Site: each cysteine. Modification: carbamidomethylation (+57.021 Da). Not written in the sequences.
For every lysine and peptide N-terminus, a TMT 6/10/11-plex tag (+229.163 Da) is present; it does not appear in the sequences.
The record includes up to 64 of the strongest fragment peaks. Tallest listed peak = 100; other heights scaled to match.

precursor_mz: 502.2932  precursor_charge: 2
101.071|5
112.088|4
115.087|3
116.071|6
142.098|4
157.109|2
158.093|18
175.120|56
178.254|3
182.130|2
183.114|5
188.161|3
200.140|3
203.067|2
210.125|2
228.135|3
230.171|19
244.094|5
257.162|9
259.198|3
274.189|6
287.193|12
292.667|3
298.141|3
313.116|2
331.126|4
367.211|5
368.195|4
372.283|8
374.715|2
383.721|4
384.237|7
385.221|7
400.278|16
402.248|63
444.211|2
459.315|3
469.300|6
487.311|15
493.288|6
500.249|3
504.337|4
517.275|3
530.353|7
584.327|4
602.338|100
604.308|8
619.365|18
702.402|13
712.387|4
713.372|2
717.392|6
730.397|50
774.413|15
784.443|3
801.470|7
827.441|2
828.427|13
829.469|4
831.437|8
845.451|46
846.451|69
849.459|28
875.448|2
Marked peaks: y1 +R = 175.120, y2 +V = 274.189, y3 +Q = 402.248, y4 +D = 517.275, y5 +S = 604.308, y6 +L = 717.392, b1 +G = 287.193, b2 +L = 400.278, b3 +S = 487.311, b4 +D = 602.338, b5 +Q = 730.397, b6 +V = 829.469, y1-18 = 157.109, y1-17 = 158.093, y2-17 = 257.162, y3-18 = 384.237, y3-17 = 385.221, y4-17 = 500.249, b3-18 = 469.300, b4-18 = 584.327, b5-18 = 712.387, b5-17 = 713.372, a1 = 259.198, a2 = 372.283, a3 = 459.315, a5 = 702.402, a6 = 801.470, prec-18^2 = 493.288, int QV-28 = 200.140, int SD = 203.067, int QV = 228.135, int DQ = 244.094, int SDQ-18 = 313.116, int SDQ = 331.126, int LSDQ = 444.211, immonium Q = 101.071, immonium R-17 = 112.088, cleaved tag = 230.171
Candidate: GLSDQVR, 99%
Mods: only the fixed ones
Share of listed intensity explained: 65%
Source protein: 4Fe-4S ferredoxin iron-sulfur binding domain protein (Dhaf_1983, B8FRA8)
Location: 123-129
Organism: Desulfitobacterium hafniense
Observed mass: 1002.572 Da
Order taken from the database: none

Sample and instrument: Sample source (organism): Desulfitobacterium hafniense DCB-2. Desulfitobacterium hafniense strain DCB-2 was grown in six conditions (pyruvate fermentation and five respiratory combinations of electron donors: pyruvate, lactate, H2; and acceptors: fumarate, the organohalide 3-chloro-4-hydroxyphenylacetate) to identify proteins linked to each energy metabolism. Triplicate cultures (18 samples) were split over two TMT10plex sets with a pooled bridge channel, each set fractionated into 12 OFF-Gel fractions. Conditions of this sample: strain: DCB-2; material: cells; extract: OFF-Gel peptide fraction; fraction: 04. The protease used was trypsin. Acquired on Orbitrap Fusion Lumos with HCD.